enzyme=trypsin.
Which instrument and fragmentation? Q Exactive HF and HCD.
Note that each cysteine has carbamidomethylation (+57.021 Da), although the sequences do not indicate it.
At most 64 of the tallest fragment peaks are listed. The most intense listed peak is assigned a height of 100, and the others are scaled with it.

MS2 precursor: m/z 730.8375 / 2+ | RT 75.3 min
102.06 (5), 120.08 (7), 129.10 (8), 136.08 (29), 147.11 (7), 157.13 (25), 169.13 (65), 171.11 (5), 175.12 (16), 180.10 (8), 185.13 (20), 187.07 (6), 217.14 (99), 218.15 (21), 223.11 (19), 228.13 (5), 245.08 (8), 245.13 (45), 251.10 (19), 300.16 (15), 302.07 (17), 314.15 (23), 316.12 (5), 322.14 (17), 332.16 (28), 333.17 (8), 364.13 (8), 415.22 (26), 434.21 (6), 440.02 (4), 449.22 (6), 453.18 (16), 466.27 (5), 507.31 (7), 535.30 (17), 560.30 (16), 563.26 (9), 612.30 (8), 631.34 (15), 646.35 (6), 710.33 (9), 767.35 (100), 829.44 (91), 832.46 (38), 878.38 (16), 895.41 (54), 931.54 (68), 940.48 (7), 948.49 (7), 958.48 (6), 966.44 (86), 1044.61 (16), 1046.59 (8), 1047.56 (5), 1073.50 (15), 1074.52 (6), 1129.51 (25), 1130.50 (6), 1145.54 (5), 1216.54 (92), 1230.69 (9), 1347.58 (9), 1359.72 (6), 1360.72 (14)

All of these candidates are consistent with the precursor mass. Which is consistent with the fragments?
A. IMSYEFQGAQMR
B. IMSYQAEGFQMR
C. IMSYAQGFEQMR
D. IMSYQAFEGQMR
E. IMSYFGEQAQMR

Selected: C, IMSYAQGFEQMR. Count of matched b and y ions: 8 for A, 9 for B, 12 for C, 9 for D and 8 for E.

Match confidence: 99%
Fragment annotation: E immonium 102.06; F immonium 120.08; Y immonium 136.08; y1+ 175.12; a2+ 217.14; int(SY-CO) 223.11; b2+ 245.13; int(SY) 251.10; b3-H2O+ 314.15; int(SYA) 322.14; b3+ 332.16; y3+ 434.21; int(MSYA) 453.18; y4+ 563.26; y5+ 710.33; y6+ 767.35; y7-NH3+ 878.38; y7+ 895.41; y8+ 966.44; y9+ 1129.51; y10+ 1216.54; y11+ 1347.58
Likely also present: AIVNHPSIVLADEPTANLDAK (3+, m/z 730.06): y1+ 147.11; b2+ 185.13; y2+ 218.15; y3+ 333.17; b5+ 535.30; y5+ 560.30; y6+ 631.34; y8+ 829.44; b8+ 832.46; b9+ 931.54; b10+ 1044.61; b12+ 1230.69; b13+ 1359.72